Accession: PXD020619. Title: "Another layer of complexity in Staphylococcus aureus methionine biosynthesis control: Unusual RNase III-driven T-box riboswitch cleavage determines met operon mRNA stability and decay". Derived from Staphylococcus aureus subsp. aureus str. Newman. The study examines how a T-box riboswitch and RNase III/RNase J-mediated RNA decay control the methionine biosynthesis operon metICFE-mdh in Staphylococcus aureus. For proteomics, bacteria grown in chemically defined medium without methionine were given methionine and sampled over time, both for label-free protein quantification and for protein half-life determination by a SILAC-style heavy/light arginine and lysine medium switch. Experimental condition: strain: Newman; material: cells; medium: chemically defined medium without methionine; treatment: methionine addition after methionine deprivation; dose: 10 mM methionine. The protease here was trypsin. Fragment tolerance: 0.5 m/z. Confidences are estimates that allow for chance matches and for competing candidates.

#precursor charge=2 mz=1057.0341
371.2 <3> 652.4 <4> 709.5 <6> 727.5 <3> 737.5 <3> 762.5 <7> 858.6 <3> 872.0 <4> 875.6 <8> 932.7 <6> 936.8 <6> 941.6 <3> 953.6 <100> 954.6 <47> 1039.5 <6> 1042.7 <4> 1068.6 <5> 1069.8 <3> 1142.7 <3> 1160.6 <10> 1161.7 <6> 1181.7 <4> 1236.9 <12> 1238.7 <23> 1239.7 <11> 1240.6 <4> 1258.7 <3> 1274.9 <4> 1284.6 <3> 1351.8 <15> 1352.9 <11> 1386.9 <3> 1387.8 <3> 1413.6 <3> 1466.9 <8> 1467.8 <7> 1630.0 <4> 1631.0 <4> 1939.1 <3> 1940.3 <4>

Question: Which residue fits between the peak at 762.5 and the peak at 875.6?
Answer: A difference of 113.1 is observed; it matches leucine or isoleucine (L/I), residue mass 113.1.

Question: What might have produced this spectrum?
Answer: LQELYDLGIDPFGSKFDR [99%]

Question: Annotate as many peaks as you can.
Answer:
| m/z | ion |
|---|---|
| 953.6 | y8 |
| 954.6 | y8+i |
| 1238.7 | y11 |
| 1351.8 | y12 |
| 1352.9 | y12+i |
| 1160.6 | b10 |
| 875.6 | b7 |
| 1466.9 | y13 |
| 1467.8 | y13+i |
| 762.5 | b6 |
| 709.5 | y6 |
| 1161.7 | b10+i |
| 932.7 | b8 |
| 936.8 | y16²⁺ |
| 1068.6 | y9 |
| 652.4 | y5 |
| 872.0 | y15²⁺ |
| 1630.0 | y14 |
| 1181.7 | y10 |
| 1631.0 | y14+i |
| 1142.7 | b10-H2O |
| 1939.1 | b17 |
| 1387.8 | b12-NH3 |
| 858.6 | b7-NH3 |
| 1386.9 | b12-H2O |
| 1069.8 | y9+i |
| 371.2 | b3 |

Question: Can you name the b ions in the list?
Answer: b3, b6, b7, b8, b10 and b17.